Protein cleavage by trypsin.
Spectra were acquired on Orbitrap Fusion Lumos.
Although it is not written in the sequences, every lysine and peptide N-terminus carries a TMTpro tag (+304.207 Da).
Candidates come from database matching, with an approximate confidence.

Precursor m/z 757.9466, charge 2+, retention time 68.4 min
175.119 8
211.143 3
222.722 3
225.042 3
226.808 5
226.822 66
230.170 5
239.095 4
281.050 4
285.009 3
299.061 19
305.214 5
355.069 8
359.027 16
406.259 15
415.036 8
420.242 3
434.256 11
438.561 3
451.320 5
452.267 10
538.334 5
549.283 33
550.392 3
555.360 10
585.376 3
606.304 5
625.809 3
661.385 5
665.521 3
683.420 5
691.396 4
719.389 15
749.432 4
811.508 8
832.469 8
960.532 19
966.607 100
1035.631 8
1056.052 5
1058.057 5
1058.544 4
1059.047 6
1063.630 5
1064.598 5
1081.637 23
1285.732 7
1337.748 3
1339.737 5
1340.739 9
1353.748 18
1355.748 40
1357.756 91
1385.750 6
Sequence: EN(deam)GILQPIVAR (confidence 0.99)
Modifications: deamidation on N2; Chemical formula: C61[13C]7H116N16[15N]2O20; Calculated monoisotopic mass: 1513.8789 Da; Error: -0.2 ppm; Backbone bonds with an ion: 7 of 10; Protein's organism: Bdellovibrio bacteriovorus; Stretches of unproven order: P7-A10
Identified fragments: 175.119 y1+, 305.214 whole tag, 406.259 a1+, 434.256 b1+, 538.334 y5-NH3+, 549.283 b2+, 555.360 y5+, 606.304 b3+, 683.420 y6+, 691.396 a4+, 719.389 b4+, 749.432 p-NH3++, 832.469 b5+, 960.532 b6+, 966.607 y9+, 1081.637 y10+